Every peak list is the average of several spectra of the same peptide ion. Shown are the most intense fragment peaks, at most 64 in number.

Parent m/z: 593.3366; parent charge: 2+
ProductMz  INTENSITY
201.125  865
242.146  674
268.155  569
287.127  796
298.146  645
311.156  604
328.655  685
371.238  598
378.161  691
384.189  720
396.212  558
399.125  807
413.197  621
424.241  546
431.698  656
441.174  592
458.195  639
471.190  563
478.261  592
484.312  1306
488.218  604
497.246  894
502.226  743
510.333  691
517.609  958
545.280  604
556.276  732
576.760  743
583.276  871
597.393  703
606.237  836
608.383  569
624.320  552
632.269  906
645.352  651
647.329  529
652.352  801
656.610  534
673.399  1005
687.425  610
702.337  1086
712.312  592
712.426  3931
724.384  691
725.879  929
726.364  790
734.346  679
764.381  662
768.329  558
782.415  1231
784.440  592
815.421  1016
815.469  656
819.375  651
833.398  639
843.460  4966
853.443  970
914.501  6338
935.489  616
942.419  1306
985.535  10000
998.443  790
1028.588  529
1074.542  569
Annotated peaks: y3 at 371.238, y4 at 484.312, y5 at 597.393, y6 at 712.426, y7 at 843.460, y9 at 985.535, b2 at 201.125, b7 at 702.337, b8 at 815.421, b9 at 914.501, int VAA at 242.146
Putative peptide: TVAAMDLLVPR, secure, 99%
PTMs: none | Share of listed intensity explained: 46% | Bond coverage: 7 of 10 | Order taken from the database: T1-V2, P10-R11

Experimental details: This one is from Zea mays. Fragmented by CID.